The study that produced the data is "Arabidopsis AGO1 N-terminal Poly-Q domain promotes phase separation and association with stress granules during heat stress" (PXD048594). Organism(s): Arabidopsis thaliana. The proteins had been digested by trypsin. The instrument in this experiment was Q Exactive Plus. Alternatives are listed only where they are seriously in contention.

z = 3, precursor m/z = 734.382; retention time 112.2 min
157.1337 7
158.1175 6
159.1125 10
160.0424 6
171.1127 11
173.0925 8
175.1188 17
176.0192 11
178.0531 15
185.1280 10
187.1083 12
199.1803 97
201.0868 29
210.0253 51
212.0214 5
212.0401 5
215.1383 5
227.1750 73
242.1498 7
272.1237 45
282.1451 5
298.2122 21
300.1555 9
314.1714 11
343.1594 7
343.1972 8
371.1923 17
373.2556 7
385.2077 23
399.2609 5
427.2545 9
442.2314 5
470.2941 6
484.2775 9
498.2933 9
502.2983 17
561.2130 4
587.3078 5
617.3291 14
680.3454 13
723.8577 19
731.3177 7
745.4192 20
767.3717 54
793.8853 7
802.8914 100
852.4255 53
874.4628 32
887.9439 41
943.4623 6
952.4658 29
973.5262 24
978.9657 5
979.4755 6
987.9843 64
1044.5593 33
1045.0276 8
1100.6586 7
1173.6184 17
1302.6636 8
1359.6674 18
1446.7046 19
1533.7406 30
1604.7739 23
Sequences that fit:
* ILAEAVASSGEEAVEKDEVVR: 0.99
Theoretical neutral mass: 2200.1223 Da
Bonds covered: 18 of 20
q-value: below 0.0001
Fragment ions: 175.1188 = y(1), 373.2556 = y(3), 502.2983 = y(4), 617.3291 = y(5), 745.4192 = y(6), 874.4628 = y(7), 973.5262 = y(8), 1044.5593 = y(9), 1173.6184 = y(10), 587.3078 = y(10)^2+, 1302.6636 = y(11), 1359.6674 = y(12), 680.3454 = y(12)^2+, 1446.7046 = y(13), 723.8577 = y(13)^2+, 1533.7406 = y(14), 767.3717 = y(14)^2+, 1604.7739 = y(15), 802.8914 = y(15)^2+, 852.4255 = y(16)^2+, 887.9439 = y(17)^2+, 952.4658 = y(18)^2+, 987.9843 = y(19)^2+, 227.1750 = b(2), 298.2122 = b(3), 427.2545 = b(4), 498.2933 = b(5), 793.8853 = y(15)-18^2+, 943.4623 = y(18)-18^2+, 979.4755 = y(19)-17^2+, 199.1803 = a(2), 399.2609 = a(4), 470.2941 = a(5), 157.1337 = LA-28 internal, 171.1127 = AV internal, 173.0925 = AE-28 internal, 185.1280 = LA internal, 201.0868 = AE internal, 242.1498 = AVA internal, 272.1237 = AEA internal, 282.1451 = EAV-18 internal, 300.1555 = EAV internal, 314.1714 = LAE internal, 371.1923 = AEAV internal, 385.2077 = LAEA internal